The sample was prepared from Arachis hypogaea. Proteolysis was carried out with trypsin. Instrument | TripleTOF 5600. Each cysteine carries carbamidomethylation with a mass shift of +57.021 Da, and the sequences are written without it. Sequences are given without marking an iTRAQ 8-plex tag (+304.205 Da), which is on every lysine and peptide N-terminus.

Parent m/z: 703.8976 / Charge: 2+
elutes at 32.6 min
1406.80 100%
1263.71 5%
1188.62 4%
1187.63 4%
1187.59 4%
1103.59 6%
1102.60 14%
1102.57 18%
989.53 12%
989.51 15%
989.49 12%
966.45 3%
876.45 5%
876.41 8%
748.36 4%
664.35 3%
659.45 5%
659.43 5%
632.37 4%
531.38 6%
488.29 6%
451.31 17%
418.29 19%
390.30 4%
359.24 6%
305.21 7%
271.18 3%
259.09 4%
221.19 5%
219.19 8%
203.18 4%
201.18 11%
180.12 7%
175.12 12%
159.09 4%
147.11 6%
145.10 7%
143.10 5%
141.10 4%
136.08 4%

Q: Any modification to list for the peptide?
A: Modifications to report: none.

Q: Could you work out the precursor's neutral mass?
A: 1405.781 Da; that is (m/z − 1.00728) times 2.

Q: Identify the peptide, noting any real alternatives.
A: ILQMEEAIR
Estimated probability: 99%

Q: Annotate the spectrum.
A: {"y1": 175.12, "y2-NH3": 271.18, "cleaved tag": 305.21, "y3": 359.24, "a1": 390.30, "b1": 418.29, "y4": 488.29, "b2": 531.38, "b3": 659.45, "y6": 748.36, "y7": 876.41, "y8": 989.51, "b7-NH3": 1102.57, "parent": 1406.80}

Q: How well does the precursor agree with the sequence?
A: The m/z should be 703.9026 in theory, so the error is -7.1 ppm.